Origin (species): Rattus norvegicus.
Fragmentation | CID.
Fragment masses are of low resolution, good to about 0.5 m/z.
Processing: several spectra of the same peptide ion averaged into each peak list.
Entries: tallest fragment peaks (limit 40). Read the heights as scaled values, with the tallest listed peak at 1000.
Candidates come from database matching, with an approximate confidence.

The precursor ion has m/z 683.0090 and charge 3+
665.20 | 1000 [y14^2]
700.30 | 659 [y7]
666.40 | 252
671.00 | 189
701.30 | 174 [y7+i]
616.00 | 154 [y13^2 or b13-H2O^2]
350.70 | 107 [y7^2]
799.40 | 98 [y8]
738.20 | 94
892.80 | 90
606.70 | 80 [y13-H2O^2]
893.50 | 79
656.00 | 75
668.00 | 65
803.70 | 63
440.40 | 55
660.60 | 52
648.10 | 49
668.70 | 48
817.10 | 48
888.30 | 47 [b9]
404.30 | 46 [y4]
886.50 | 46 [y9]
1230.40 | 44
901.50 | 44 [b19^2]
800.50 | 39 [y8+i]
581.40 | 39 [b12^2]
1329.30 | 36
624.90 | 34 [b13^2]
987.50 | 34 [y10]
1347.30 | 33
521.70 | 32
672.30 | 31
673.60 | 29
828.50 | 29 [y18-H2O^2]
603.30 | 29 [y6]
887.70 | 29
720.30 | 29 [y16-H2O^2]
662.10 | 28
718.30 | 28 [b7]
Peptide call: IMEESGAVATATSVPAQGTAR, probability 99%
Chemical formula: C84H143N25O32S; Calculated monoisotopic mass: 2046.0052 Da; Bond coverage: 9 of 20; Order not shown by the fragments: I1-A7, V8-A9, T10-A11, A16-Q17, G18-T19, A20-R21